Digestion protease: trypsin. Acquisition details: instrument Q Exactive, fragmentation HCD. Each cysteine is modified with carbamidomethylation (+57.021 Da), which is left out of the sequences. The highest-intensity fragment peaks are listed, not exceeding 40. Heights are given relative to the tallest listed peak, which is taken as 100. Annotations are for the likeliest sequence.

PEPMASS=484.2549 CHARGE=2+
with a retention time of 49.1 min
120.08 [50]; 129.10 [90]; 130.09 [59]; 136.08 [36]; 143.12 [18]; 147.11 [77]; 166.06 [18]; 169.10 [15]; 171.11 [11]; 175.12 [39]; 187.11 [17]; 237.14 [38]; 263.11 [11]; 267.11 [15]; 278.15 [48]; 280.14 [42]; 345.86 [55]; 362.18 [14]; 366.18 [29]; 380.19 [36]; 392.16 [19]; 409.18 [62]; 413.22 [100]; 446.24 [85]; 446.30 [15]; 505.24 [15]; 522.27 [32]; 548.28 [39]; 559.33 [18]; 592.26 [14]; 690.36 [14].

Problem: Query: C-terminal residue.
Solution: It is lysine (K).

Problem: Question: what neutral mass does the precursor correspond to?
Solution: The value is 966.495 Da, the product of (m/z − 1.00728) and 2.

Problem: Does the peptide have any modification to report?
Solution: Yes, record carbamylation on the N-terminus.

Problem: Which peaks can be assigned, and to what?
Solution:
y1 +K	147.11
y2 +M	278.15
y4 +PA	446.24
y5 +I	559.33
y7++ +HE	413.22
b2 +(+43.01)-VH	280.14
b3 +E	409.18
b4 +I	522.27
b6 +PA	690.36
y1-H2O	129.10
y1-NH3	130.09
int PA	169.10
int HE	267.11
int HEI-H2O	362.18
int HEI	380.19

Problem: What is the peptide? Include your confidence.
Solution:
1) (+43.01)-VHEIPAMK, 90%

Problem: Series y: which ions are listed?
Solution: y1, y2, y4, y5 and y7.

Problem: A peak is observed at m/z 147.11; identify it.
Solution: The peak at m/z 147.11 comes from y1, that is, the last residue (K), charge 1+.

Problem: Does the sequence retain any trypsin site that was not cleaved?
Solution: Zero.